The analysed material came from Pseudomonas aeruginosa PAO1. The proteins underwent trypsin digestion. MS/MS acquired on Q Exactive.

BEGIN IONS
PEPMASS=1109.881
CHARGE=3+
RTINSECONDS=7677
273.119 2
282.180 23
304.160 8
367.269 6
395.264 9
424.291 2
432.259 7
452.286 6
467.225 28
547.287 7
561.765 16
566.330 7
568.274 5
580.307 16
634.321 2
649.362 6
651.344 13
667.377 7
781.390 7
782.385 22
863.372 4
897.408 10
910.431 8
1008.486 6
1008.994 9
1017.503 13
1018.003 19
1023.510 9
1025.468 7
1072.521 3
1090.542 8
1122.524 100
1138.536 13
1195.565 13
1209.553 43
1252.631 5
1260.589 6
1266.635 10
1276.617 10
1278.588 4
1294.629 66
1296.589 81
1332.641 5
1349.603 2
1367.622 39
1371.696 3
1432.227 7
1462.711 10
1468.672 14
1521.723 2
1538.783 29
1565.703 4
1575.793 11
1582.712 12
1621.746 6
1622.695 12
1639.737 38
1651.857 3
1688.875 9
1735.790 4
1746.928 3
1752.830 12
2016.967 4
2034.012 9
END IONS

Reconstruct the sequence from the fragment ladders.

The precursor at m/z 1109.881, charge 3+, has a neutral mass of 3326.621 Da.

y series from the C-terminal end, starting value H2O + H+ (19.018):
y2 304.160: +285.142 = a mass that would fit E + R, or V + W
y3 467.225: +163.065 = Y
y4 580.307: +113.082 = L/I
y5 651.344: +71.037 = A
y6 782.385: +131.041 = M
y7 897.408: +115.023 = D
y8 1025.468: +128.060 = Q
y9 1122.524: +97.056 = P
y10 1209.553: +87.029 = S
y11 1296.589: +87.036 = S
y12 1367.622: +71.033 = A
y13 1468.672: +101.050 = T
y14 1582.712: +114.040 = N
y15 1639.737: +57.025 = G
y16 1752.830: +113.093 = L/I
y 2034.012: +281.182 = an unread stretch
Last y ion to whole peptide (MH+): 1293.62 = an unread stretch

b ions, from the N-terminus, starting at a proton (1.007):
b 432.259: +431.252 = an unread stretch
b 547.287: +115.028 = D
b 634.321: +87.034 = S
b 781.390: +147.069 = F
b 910.431: +129.041 = E
b 1023.510: +113.079 = L/I
b 1138.536: +115.026 = D
b 1195.565: +57.029 = G
b 1294.629: +99.064 = V
b 1462.711: +168.082 = a mass that would fit A + P
b 1575.793: +113.082 = L/I
b 1688.875: +113.082 = L/I

Reading, N- to C-terminus: (431.252 Da)DSFELDGV(168.082 Da)LLGNTASSPQDMALY(285.142 Da) (unresolved stretches are given as masses). L = Leu or Ile.

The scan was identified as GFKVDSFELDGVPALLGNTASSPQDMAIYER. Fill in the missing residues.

GFKV accounts for the 431.252 gap (calc. 431.253).
PA accounts for the 168.082 gap (calc. 168.090).
ER accounts for the 285.142 gap (calc. 285.144).
The whole peptide comes to 3326.613 Da, against 3326.621 measured.

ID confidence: 0.99
What each peak is: y2 (304.160) | y3 (467.225) | y4 (580.307) | y5 (651.344) | y6 (782.385) | y7 (897.408) | y8 (1025.468) | y9 (1122.524) | y9^2 (561.765) | y10 (1209.553) | y11 (1296.589) | y12 (1367.622) | y13 (1468.672) | y14 (1582.712) | y15 (1639.737) | y16 (1752.830) | y19 (2034.012) | y19^2 (1017.503) | b4 (432.259) | b5 (547.287) | b6 (634.321) | b7 (781.390) | b8 (910.431) | b9 (1023.510) | b10 (1138.536) | b11 (1195.565) | b12 (1294.629) | b14 (1462.711) | b15 (1575.793) | b16 (1688.875) | y11-18 (1278.588) | y12-18 (1349.603) | y14-17 (1565.703) | y15-17 (1622.695) | y16-17 (1735.790) | y19-17 (2016.967) | y19-18^2 (1008.486) | y19-17^2 (1008.994) | b12-18 (1276.617) | a12 (1266.635) | int(GNT) (273.119) | int(PAL) (282.180) | int(PALL) (395.264) | int(PALLG) (452.286) | int(PALLGN) (566.330) | y19^2 iso1 (1018.003)